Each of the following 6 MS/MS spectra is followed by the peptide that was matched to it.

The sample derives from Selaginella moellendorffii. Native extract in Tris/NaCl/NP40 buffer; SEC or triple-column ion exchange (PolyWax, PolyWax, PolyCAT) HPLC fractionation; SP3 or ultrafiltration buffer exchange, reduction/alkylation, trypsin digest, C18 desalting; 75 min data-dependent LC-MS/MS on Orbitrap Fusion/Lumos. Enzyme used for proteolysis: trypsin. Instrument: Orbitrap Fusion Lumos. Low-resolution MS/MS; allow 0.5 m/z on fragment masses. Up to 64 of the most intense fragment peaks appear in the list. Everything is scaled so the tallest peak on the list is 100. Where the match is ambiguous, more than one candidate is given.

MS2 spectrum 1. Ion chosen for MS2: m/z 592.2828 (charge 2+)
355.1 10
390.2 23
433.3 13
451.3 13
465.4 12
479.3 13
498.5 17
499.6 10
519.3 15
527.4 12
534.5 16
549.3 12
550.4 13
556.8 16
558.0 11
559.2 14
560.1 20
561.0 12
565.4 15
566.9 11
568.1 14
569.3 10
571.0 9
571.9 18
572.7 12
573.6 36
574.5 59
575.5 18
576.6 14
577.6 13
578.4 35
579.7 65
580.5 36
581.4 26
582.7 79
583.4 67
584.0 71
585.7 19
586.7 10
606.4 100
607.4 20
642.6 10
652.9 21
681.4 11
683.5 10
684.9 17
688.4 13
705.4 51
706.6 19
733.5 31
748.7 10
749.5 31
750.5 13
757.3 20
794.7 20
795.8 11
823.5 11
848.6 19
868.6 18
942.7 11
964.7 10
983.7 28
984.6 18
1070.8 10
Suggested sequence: LSDYVSEGASR
Certainty: very high
Calculated monoisotopic mass: 1182.5517 Da; Mass error: -0.5 ppm; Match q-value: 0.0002; Observed mass: 1182.551 Da
Fragment assignments:
355.1 10 unassigned
390.2 23 y4
433.3 13 unassigned
451.3 13 a4
465.4 12 unassigned
479.3 13 b4
498.5 17 unassigned
499.6 10 unassigned
519.3 15 y5
527.4 12 unassigned
534.5 16 unassigned
549.3 12 unassigned
550.4 13 unassigned
556.8 16 unassigned
558.0 11 unassigned
559.2 14 unassigned
560.1 20 unassigned
561.0 12 unassigned
565.4 15 unassigned
566.9 11 unassigned
568.1 14 unassigned
569.3 10 unassigned
571.0 9 unassigned
571.9 18 unassigned
572.7 12 unassigned
573.6 36 unassigned
574.5 59 unassigned
575.5 18 unassigned
576.6 14 unassigned
577.6 13 unassigned
578.4 35 b5
579.7 65 unassigned
580.5 36 unassigned
581.4 26 unassigned
582.7 79 unassigned
583.4 67 precursor-H2O++
584.0 71 unassigned
585.7 19 unassigned
586.7 10 unassigned
606.4 100 y6
607.4 20 y6 isotope
642.6 10 unassigned
652.9 21 unassigned
681.4 11 unassigned
683.5 10 unassigned
684.9 17 unassigned
688.4 13 unassigned
705.4 51 y7
706.6 19 y7 isotope
733.5 31 unassigned
748.7 10 unassigned
749.5 31 unassigned
750.5 13 unassigned
757.3 20 unassigned
794.7 20 unassigned
795.8 11 unassigned
823.5 11 unassigned
848.6 19 unassigned
868.6 18 y8
942.7 11 unassigned
964.7 10 unassigned
983.7 28 y9
984.6 18 y9 isotope
1070.8 10 y10

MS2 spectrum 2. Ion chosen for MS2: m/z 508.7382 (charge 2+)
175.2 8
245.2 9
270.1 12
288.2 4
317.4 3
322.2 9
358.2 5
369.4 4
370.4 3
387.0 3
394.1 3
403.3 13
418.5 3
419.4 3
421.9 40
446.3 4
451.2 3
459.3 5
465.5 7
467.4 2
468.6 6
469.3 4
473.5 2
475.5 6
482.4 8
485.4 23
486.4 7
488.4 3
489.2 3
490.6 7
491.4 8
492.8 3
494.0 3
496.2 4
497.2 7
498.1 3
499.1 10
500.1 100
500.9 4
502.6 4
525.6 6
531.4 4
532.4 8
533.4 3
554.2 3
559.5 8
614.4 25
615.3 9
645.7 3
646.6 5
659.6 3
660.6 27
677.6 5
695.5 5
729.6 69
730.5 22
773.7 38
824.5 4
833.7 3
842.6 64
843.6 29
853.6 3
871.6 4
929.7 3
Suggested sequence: SSLDEYFR
Certainty: very high
Calculated monoisotopic mass: 1015.4611 Da; Mass error: +0.8 ppm; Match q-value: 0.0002; Observed mass: 1015.462 Da
Fragment assignments:
175.2 8 unassigned
245.2 9 unassigned
270.1 12 b3-H2O
288.2 4 b3
317.4 3 unassigned
322.2 9 y2
358.2 5 unassigned
369.4 4 unassigned
370.4 3 unassigned
387.0 3 unassigned
394.1 3 unassigned
403.3 13 b4
418.5 3 unassigned
419.4 3 unassigned
421.9 40 y6++
446.3 4 unassigned
451.2 3 unassigned
459.3 5 unassigned
465.5 7 unassigned
467.4 2 y3-H2O
468.6 6 unassigned
469.3 4 unassigned
473.5 2 unassigned
475.5 6 unassigned
482.4 8 unassigned
485.4 23 y3
486.4 7 y3 isotope
488.4 3 unassigned
489.2 3 unassigned
490.6 7 unassigned
491.4 8 unassigned
492.8 3 unassigned
494.0 3 unassigned
496.2 4 unassigned
497.2 7 unassigned
498.1 3 unassigned
499.1 10 unassigned
500.1 100 precursor-H2O++
500.9 4 unassigned
502.6 4 unassigned
525.6 6 unassigned
531.4 4 unassigned
532.4 8 b5
533.4 3 b5 isotope
554.2 3 unassigned
559.5 8 unassigned
614.4 25 y4
615.3 9 y4 isotope
645.7 3 unassigned
646.6 5 unassigned
659.6 3 unassigned
660.6 27 unassigned
677.6 5 unassigned
695.5 5 b6
729.6 69 y5
730.5 22 y5 isotope
773.7 38 unassigned
824.5 4 unassigned
833.7 3 unassigned
842.6 64 y6
843.6 29 y6 isotope
853.6 3 unassigned
871.6 4 unassigned
929.7 3 unassigned

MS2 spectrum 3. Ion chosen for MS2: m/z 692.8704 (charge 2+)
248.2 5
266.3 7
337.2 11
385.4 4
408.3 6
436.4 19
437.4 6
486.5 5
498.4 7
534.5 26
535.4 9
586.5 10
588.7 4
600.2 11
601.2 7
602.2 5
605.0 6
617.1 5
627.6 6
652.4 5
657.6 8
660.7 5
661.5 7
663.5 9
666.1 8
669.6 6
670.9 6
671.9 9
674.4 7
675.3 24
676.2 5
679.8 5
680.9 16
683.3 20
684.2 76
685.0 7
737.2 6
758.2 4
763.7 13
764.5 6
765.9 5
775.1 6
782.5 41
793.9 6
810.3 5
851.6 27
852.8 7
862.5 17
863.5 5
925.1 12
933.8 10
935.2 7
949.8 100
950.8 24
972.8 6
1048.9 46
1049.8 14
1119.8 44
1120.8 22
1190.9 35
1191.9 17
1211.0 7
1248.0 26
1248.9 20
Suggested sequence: HGAAVSVNDFVIR
Certainty: very high
Calculated monoisotopic mass: 1383.7259 Da; Mass error: +0.3 ppm; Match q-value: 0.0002; Observed mass: 1383.726 Da
Fragment assignments:
248.2 5 b3-H2O
266.3 7 b3
337.2 11 b4
385.4 4 unassigned
408.3 6 a5
436.4 19 b5
437.4 6 b5 isotope
486.5 5 unassigned
498.4 7 unassigned
534.5 26 y4
535.4 9 y4 isotope
586.5 10 unassigned
588.7 4 unassigned
600.2 11 unassigned
601.2 7 unassigned
602.2 5 unassigned
605.0 6 unassigned
617.1 5 unassigned
627.6 6 unassigned
652.4 5 unassigned
657.6 8 unassigned
660.7 5 unassigned
661.5 7 unassigned
663.5 9 unassigned
666.1 8 unassigned
669.6 6 unassigned
670.9 6 unassigned
671.9 9 unassigned
674.4 7 unassigned
675.3 24 unassigned
676.2 5 unassigned
679.8 5 unassigned
680.9 16 unassigned
683.3 20 unassigned
684.2 76 precursor-H2O++
685.0 7 unassigned
737.2 6 unassigned
758.2 4 unassigned
763.7 13 y6
764.5 6 y6 isotope
765.9 5 unassigned
775.1 6 unassigned
782.5 41 unassigned
793.9 6 unassigned
810.3 5 unassigned
851.6 27 b9
852.8 7 unassigned
862.5 17 y7
863.5 5 y7 isotope
925.1 12 unassigned
933.8 10 unassigned
935.2 7 unassigned
949.8 100 y8
950.8 24 y8 isotope
972.8 6 unassigned
1048.9 46 y9
1049.8 14 y9 isotope
1119.8 44 y10
1120.8 22 y10 isotope
1190.9 35 y11
1191.9 17 y11 isotope
1211.0 7 unassigned
1248.0 26 y12
1248.9 20 y12 isotope

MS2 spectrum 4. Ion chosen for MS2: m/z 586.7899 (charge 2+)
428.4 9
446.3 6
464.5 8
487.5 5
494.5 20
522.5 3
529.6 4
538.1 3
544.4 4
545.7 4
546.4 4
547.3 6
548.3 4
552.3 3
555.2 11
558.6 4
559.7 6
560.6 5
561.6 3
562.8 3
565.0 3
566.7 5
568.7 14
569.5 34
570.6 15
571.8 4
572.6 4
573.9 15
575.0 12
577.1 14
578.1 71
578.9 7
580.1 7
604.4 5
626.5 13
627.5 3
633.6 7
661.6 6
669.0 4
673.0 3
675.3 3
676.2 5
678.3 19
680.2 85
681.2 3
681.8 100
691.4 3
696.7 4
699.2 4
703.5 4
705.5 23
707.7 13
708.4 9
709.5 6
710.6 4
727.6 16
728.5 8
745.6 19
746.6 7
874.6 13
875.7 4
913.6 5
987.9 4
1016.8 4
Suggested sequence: GQIM(ox)TGPPEAR
Certainty: very high
Calculated monoisotopic mass: 1171.5656 Da; Mass error: -0.3 ppm; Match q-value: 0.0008; Observed mass: 1171.565 Da
Fragment assignments:
428.4 9 b4-H2O
446.3 6 b4
464.5 8 unassigned
487.5 5 unassigned
494.5 20 y9++
522.5 3 unassigned
529.6 4 unassigned
538.1 3 unassigned
544.4 4 unassigned
545.7 4 unassigned
546.4 4 unassigned
547.3 6 b5
548.3 4 unassigned
552.3 3 unassigned
555.2 11 unassigned
558.6 4 unassigned
559.7 6 unassigned
560.6 5 unassigned
561.6 3 unassigned
562.8 3 unassigned
565.0 3 unassigned
566.7 5 unassigned
568.7 14 unassigned
569.5 34 y5
570.6 15 y5 isotope
571.8 4 unassigned
572.6 4 unassigned
573.9 15 unassigned
575.0 12 unassigned
577.1 14 unassigned
578.1 71 precursor-H2O++
578.9 7 unassigned
580.1 7 unassigned
604.4 5 b6
626.5 13 y6
627.5 3 y6 isotope
633.6 7 unassigned
661.6 6 unassigned
669.0 4 unassigned
673.0 3 unassigned
675.3 3 unassigned
676.2 5 unassigned
678.3 19 unassigned
680.2 85 unassigned
681.2 3 unassigned
681.8 100 unassigned
691.4 3 unassigned
696.7 4 unassigned
699.2 4 unassigned
703.5 4 unassigned
705.5 23 unassigned
707.7 13 unassigned
708.4 9 unassigned
709.5 6 unassigned
710.6 4 unassigned
727.6 16 y7
728.5 8 y7 isotope
745.6 19 unassigned
746.6 7 unassigned
874.6 13 y8
875.7 4 y8 isotope
913.6 5 unassigned
987.9 4 unassigned
1016.8 4 unassigned

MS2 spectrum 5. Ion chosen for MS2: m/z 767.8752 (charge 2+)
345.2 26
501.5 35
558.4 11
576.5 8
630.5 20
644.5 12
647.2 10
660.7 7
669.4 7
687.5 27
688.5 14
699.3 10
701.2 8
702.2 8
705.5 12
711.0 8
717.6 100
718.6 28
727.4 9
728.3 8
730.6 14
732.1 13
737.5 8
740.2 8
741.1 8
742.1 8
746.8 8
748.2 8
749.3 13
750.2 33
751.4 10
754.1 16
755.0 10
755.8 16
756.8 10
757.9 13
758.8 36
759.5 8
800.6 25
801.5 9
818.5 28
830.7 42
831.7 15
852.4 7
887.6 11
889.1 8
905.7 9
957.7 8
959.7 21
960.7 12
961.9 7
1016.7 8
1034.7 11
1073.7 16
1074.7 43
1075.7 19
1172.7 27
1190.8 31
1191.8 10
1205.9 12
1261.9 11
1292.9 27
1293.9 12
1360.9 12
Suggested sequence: ELSMDEISEGVAVR
Certainty: very high
Calculated monoisotopic mass: 1533.7345 Da; Mass error: +0.9 ppm; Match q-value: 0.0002; Observed mass: 1533.736 Da
Fragment assignments:
345.2 26 y3
501.5 35 y5
558.4 11 b5-H2O
576.5 8 b5
630.5 20 y6
644.5 12 unassigned
647.2 10 y12++
660.7 7 unassigned
669.4 7 unassigned
687.5 27 b6-H2O
688.5 14 b6-H2O isotope
699.3 10 unassigned
701.2 8 unassigned
702.2 8 unassigned
705.5 12 b6
711.0 8 unassigned
717.6 100 y7
718.6 28 y7 isotope
727.4 9 unassigned
728.3 8 unassigned
730.6 14 unassigned
732.1 13 unassigned
737.5 8 unassigned
740.2 8 unassigned
741.1 8 unassigned
742.1 8 unassigned
746.8 8 unassigned
748.2 8 unassigned
749.3 13 unassigned
750.2 33 unassigned
751.4 10 unassigned
754.1 16 unassigned
755.0 10 unassigned
755.8 16 unassigned
756.8 10 unassigned
757.9 13 unassigned
758.8 36 precursor-H2O++
759.5 8 unassigned
800.6 25 b7-H2O
801.5 9 b7-H2O isotope
818.5 28 b7
830.7 42 y8
831.7 15 y8 isotope
852.4 7 unassigned
887.6 11 b8-H2O
889.1 8 unassigned
905.7 9 b8
957.7 8 unassigned
959.7 21 y9
960.7 12 y9 isotope
961.9 7 unassigned
1016.7 8 b9-H2O
1034.7 11 b9
1073.7 16 b10-H2O
1074.7 43 y10
1075.7 19 y10 isotope
1172.7 27 b11-H2O
1190.8 31 b11
1191.8 10 b11 isotope
1205.9 12 y11
1261.9 11 b12
1292.9 27 y12
1293.9 12 y12 isotope
1360.9 12 b13

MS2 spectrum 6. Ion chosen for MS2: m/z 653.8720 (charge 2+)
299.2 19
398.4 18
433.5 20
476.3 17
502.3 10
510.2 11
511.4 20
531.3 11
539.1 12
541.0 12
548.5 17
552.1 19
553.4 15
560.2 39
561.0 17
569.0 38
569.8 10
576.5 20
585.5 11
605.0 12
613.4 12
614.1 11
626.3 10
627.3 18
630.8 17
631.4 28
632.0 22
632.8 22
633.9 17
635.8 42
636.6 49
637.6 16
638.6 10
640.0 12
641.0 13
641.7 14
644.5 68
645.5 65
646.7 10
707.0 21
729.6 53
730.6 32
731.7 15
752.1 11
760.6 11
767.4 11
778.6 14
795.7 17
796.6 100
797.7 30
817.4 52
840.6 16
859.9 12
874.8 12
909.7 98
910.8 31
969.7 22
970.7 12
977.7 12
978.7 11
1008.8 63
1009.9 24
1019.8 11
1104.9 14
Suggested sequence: GLQVLFTDGTKK
Certainty: very high
Calculated monoisotopic mass: 1305.7293 Da; Mass error: +0.1 ppm; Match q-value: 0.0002; Observed mass: 1305.729 Da
Fragment assignments:
299.2 19 b3
398.4 18 b4
433.5 20 y4
476.3 17 unassigned
502.3 10 unassigned
510.2 11 unassigned
511.4 20 b5
531.3 11 unassigned
539.1 12 unassigned
541.0 12 unassigned
548.5 17 y5
552.1 19 unassigned
553.4 15 unassigned
560.2 39 unassigned
561.0 17 unassigned
569.0 38 y10++
569.8 10 unassigned
576.5 20 unassigned
585.5 11 unassigned
605.0 12 unassigned
613.4 12 unassigned
614.1 11 unassigned
626.3 10 unassigned
627.3 18 unassigned
630.8 17 unassigned
631.4 28 unassigned
632.0 22 unassigned
632.8 22 unassigned
633.9 17 unassigned
635.8 42 unassigned
636.6 49 unassigned
637.6 16 unassigned
638.6 10 unassigned
640.0 12 unassigned
641.0 13 unassigned
641.7 14 unassigned
644.5 68 precursor-H2O++
645.5 65 unassigned
646.7 10 unassigned
707.0 21 unassigned
729.6 53 unassigned
730.6 32 unassigned
731.7 15 unassigned
752.1 11 unassigned
760.6 11 unassigned
767.4 11 unassigned
778.6 14 y7-H2O
795.7 17 unassigned
796.6 100 y7
797.7 30 y7 isotope
817.4 52 unassigned
840.6 16 unassigned
859.9 12 unassigned
874.8 12 b8
909.7 98 y8
910.8 31 y8 isotope
969.7 22 unassigned
970.7 12 unassigned
977.7 12 unassigned
978.7 11 unassigned
1008.8 63 y9
1009.9 24 y9 isotope
1019.8 11 unassigned
1104.9 14 unassigned